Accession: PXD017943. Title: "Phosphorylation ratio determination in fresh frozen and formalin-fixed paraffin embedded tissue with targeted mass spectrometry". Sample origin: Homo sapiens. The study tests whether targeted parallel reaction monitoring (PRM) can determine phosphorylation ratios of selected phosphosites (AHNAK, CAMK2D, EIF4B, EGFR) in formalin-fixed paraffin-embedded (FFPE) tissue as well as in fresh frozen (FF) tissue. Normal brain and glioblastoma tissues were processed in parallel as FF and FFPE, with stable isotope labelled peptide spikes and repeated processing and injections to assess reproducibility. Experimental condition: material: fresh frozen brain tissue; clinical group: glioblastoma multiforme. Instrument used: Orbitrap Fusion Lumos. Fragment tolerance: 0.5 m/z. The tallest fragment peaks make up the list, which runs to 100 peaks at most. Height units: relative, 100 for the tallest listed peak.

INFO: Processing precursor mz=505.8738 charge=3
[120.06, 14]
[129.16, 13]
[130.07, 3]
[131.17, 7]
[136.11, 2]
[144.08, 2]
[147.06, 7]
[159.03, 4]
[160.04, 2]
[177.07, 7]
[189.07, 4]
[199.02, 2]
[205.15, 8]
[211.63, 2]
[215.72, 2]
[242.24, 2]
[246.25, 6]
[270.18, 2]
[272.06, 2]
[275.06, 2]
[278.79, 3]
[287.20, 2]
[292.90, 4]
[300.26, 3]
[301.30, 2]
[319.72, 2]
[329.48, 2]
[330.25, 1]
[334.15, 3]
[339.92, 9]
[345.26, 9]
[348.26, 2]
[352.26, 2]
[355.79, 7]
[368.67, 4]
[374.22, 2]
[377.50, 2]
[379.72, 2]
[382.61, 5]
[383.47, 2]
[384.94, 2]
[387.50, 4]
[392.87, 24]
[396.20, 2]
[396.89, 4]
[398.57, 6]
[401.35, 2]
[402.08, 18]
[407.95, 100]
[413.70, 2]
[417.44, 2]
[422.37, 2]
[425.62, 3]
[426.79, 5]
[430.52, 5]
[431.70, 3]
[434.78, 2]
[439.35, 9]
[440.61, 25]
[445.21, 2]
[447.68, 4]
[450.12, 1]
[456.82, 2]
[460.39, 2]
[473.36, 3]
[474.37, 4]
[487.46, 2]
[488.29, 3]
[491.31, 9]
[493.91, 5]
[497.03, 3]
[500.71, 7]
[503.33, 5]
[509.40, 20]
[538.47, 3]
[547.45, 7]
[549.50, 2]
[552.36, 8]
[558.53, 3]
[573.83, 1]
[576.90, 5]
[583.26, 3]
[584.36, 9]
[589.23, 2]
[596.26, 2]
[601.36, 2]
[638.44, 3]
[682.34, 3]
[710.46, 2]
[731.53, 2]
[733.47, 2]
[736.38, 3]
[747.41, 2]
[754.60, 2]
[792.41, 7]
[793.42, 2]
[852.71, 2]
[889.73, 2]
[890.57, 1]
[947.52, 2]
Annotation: y1 +K (147.06); y2 +K (275.06); y4 +S[Phospho]F (589.23); y5 +F (736.38); y9²⁺ (601.36); y1-H2O (129.16); y4-H3PO4 (491.31); y5-H3PO4 (638.44); y8-H3PO4²⁺ (488.29); y9-H3PO4²⁺ (552.36); b3-H3PO4 (345.26); b6-H3PO4 (682.34); F immonium (120.06)
Putative peptide: S[Phospho]FKLS[Phospho]GFS[Phospho]FKK
Estimated confidence: 0.99
Modified residues: phosphorylation on S1, phosphorylation on S5 and phosphorylation on S8
Formula: C62H97N14O24P3
Theoretical neutral mass: 1514.6013 Da
Intensity explained: 15%
Neutral mass: 1514.600 Da